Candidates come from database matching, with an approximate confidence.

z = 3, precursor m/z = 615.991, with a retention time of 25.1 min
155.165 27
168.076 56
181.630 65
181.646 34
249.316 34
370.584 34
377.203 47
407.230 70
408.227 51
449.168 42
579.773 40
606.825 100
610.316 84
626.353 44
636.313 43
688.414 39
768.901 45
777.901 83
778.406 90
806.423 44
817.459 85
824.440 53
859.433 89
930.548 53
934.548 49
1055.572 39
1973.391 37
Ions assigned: {"377.203": "y3", "688.414": "y6", "817.459": "y7", "930.548": "y8", "626.353": "y11^2", "777.901": "y14^2", "859.433": "y15^2", "579.773": "b10^2", "636.313": "b11^2", "768.901": "y14-18^2", "610.316": "prec-17^3", "778.406": "y14^2 13C"}
ID: KYESSPSHIELVVTEK
P(correct): 99%
Formula: C82H132N20O28; Monoisotopic mass: 1844.9520 Da; Backbone bonds with an ion: 8 of 15; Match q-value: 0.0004; Measured neutral mass: 1844.951 Da; Order not shown by the fragments: E3-S5, P6-H8, T14-K16

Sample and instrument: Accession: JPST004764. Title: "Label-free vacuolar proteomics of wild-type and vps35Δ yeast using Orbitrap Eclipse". The specimen is from Saccharomyces cerevisiae. Sample conditions: strain: BY4741; material: isolated vacuoles; genotype: vps35 deletion; time: stationary phase. enzyme=trypsin. Run on Orbitrap Eclipse, fragmented with HCD.